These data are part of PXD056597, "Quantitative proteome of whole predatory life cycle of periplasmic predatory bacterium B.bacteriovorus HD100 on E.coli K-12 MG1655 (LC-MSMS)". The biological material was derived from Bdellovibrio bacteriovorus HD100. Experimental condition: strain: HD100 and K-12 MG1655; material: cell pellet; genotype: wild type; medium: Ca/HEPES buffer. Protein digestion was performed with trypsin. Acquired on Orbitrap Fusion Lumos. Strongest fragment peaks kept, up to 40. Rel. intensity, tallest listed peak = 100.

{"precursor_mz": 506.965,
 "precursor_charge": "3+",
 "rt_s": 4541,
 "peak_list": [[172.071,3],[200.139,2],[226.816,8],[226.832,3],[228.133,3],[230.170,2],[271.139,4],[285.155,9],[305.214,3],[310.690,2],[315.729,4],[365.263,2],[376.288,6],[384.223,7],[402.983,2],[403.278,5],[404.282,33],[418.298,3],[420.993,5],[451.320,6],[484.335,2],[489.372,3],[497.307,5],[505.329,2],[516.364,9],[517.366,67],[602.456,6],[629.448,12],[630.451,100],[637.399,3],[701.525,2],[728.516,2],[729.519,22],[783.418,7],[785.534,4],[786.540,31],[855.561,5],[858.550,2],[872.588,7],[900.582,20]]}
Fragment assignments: 305.214 cleaved tag, 310.690 y2-NH3^2+, 418.298 b1, 451.320 y1, 505.329 b2, 637.399 y2, 783.418 b4
Possible identities:
* [+304.2071]-LSYDVWK[+304.2071] (prob. 0.90)
Formula: C60[13C]14H113N11[15N]4O18; Monoisotopic mass: 1517.8739 Da; Share of listed intensity explained: 6%; Backbone bonds with an ion: 5 of 6; Source protein: Outer membrane protein beta-barrel domain-containing protein (Bd0756, Q6MPT5); Protein positions: 162-168; Neutral mass: 1517.873 Da; Stretches of unproven order: Y3-D4